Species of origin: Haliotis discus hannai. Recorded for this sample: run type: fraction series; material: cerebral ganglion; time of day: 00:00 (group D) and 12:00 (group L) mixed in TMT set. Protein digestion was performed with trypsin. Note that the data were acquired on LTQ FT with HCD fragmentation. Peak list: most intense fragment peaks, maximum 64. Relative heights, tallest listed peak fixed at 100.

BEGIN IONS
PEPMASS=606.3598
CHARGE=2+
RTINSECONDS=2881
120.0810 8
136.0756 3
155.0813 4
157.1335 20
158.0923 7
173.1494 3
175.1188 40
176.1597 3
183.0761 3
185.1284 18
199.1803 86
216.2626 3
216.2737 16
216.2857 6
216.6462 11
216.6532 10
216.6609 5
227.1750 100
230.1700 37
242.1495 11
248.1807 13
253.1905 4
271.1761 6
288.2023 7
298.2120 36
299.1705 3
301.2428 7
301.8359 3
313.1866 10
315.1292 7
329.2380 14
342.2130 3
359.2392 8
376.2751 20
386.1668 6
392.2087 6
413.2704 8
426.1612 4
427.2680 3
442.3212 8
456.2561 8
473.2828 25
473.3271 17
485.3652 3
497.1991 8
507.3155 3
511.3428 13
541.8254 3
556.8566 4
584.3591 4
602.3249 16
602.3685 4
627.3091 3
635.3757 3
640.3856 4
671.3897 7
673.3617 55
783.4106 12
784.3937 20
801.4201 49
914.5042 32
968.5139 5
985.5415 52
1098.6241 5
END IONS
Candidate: LLALQAENALR [99%]
Modifications: none
Formula: C53H94N16O16
Mass error: +1.4 ppm
Protein match: Hemocyanin type 1 (A0A7R6RYX0)
Stretches of unproven order: none
Assigned peaks:
- 157.1335: int. LA-CO
- 158.0923: y1-NH3
- 175.1188: y1
- 185.1284: int. LA
- 199.1803: a2
- 227.1750: b2
- 242.1495: int. LQ
- 271.1761: y2-NH3
- 288.2023: y2
- 298.2120: b3
- 299.1705: int. NAL
- 313.1866: int. ALQ
- 315.1292: int. AEN
- 342.2130: y3-NH3
- 359.2392: y3
- 386.1668: int. AENA
- 392.2087: y7-H2O 2+
- 456.2561: y4-NH3
- 473.2828: y4
- 602.3249: y5
- 673.3617: y6
- 783.4106: y7-H2O
- 784.3937: y7-NH3
- 801.4201: y7
- 914.5042: y8
- 968.5139: y9-NH3
- 985.5415: y9
- 1098.6241: y10